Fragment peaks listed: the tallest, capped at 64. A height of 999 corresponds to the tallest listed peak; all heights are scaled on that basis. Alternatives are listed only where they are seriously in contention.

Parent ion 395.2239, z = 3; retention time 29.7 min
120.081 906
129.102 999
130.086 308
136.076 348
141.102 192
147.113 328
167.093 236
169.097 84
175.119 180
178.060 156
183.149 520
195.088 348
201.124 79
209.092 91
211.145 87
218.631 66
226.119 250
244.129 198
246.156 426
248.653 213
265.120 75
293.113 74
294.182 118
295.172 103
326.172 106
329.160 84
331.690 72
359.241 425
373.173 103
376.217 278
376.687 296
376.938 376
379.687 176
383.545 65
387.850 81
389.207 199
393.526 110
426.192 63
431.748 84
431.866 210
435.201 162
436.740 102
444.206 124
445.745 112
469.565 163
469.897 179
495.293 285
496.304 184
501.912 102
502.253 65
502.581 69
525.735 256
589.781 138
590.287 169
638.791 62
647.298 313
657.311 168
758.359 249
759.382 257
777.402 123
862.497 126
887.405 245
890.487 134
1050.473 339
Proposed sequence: GHERPISLFK
Certainty: tentative, 60%
Neutral mass: 1182.650 Da
Labelled peaks:
120.081 906 F immonium
129.102 999 y1-H2O
130.086 308 y1-NH3
136.076 348 unknown
141.102 192 unknown
147.113 328 y1
167.093 236 a2
169.097 84 unknown
175.119 180 unknown
178.060 156 unknown
183.149 520 unknown
195.088 348 b2
201.124 79 unknown
209.092 91 unknown
211.145 87 unknown
218.631 66 unknown
226.119 250 unknown
244.129 198 unknown
246.156 426 unknown
248.653 213 unknown
265.120 75 unknown
293.113 74 unknown
294.182 118 y2
295.172 103 unknown
326.172 106 unknown
329.160 84 unknown
331.690 72 unknown
359.241 425 unknown
373.173 103 unknown
376.217 278 y9+++
376.687 296 unknown
376.938 376 unknown
379.687 176 unknown
383.545 65 unknown
387.850 81 unknown
389.207 199 b7++
393.526 110 unknown
426.192 63 unknown
431.748 84 unknown
431.866 210 unknown
435.201 162 unknown
436.740 102 b8-H2O++
444.206 124 unknown
445.745 112 b8++
469.565 163 unknown
469.897 179 unknown
495.293 285 y8++
496.304 184 unknown
501.912 102 unknown
502.253 65 unknown
502.581 69 unknown
525.735 256 unknown
589.781 138 unknown
590.287 169 unknown
638.791 62 unknown
647.298 313 unknown
657.311 168 unknown
758.359 249 unknown
759.382 257 unknown
777.402 123 b7
862.497 126 unknown
887.405 245 unknown
890.487 134 b8
1050.473 339 unknown

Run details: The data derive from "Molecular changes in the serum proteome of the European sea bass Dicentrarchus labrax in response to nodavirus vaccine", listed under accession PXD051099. The sample is from Dicentrarchus labrax. Experimental condition: material: blood serum. The peptides come from proteins digested with trypsin. The spectra were recorded on Orbitrap Exploris 480.